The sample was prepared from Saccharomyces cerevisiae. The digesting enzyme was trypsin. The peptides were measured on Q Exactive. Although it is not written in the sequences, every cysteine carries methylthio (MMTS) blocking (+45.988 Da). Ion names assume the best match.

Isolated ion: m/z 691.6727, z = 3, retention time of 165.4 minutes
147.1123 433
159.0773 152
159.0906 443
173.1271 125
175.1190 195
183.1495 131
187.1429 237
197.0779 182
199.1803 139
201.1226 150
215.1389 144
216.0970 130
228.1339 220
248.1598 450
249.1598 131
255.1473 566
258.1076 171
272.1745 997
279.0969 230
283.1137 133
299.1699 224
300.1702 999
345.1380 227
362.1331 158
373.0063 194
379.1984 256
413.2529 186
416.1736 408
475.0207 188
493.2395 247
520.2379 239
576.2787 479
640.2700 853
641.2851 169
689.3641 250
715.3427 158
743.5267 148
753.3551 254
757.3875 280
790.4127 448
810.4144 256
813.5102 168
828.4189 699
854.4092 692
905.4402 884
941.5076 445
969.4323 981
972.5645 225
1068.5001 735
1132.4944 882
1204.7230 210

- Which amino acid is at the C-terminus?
  Lysine, i.e. K.

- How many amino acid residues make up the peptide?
  A total of 17 residues.

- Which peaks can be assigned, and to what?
  147.1123 [y1] | 248.1598 [y2] | 379.1984 [y3] | 493.2395 [y4] | 640.2700 [y5] | 753.3551 [y6] | 854.4092 [y7] | 969.4323 [y8] | 1132.4944 [y9] | 300.1702 [b2] | 413.2529 [b3] | 757.3875 [b6] | 828.4189 [b7] | 941.5076 [b8] | 576.2787 [y5-CH4SO] | 689.3641 [y6-CH4SO] | 790.4127 [y7-CH4SO] | 905.4402 [y8-CH4SO] | 1068.5001 [y9-CH4SO] | 810.4144 [b7-H2O] | 272.1745 [a2] | 173.1271 [internal-IS-CO] | 187.1429 [internal-TI-CO] | 201.1226 [internal-IS] | 215.1389 [internal-TI] | 216.0970 [internal-SQ] | 258.1076 [internal-QE] | 279.0969 [internal-YD] | 345.1380 [internal-SQE] | 416.1736 [internal-SQEA] | 159.0906 [Imm-W]

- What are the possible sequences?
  {"WLISQEAIYDTIM[Oxidation]NMTK": "very high, 98%"}